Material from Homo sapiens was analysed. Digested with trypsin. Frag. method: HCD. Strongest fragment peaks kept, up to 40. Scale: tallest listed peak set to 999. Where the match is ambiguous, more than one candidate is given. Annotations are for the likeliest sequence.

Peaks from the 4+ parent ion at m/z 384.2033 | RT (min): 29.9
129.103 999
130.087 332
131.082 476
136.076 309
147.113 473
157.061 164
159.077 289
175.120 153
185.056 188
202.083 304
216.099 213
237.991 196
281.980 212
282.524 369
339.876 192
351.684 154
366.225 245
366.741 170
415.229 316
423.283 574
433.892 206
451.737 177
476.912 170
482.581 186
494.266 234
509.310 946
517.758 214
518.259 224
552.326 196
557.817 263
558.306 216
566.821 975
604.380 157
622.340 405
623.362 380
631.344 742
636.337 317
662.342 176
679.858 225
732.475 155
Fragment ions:
mz,ion
129.103,y1-H2O
130.087,y1-NH3
131.082,a2
147.113,y1
159.077,b2
202.083,internal SN
282.524,y7 3+
339.876,y9 3+
366.741,y6 2+
423.283,y7 2+
509.310,y9 2+
557.817,y10-H2O 2+
558.306,y10-NH3 2+
566.821,y10 2+
604.380,y5
622.340,y11-H2O 2+
631.344,y11 2+
679.858,y12-NH3 2+
732.475,y6
Candidate peptides:
#1 ASNEDGDIKRISTK (confidence 0.99)
Formula: C62H108N20O25; Error: +3.0 ppm; Intensity explained: 64%; Neutral mass: 1532.784 Da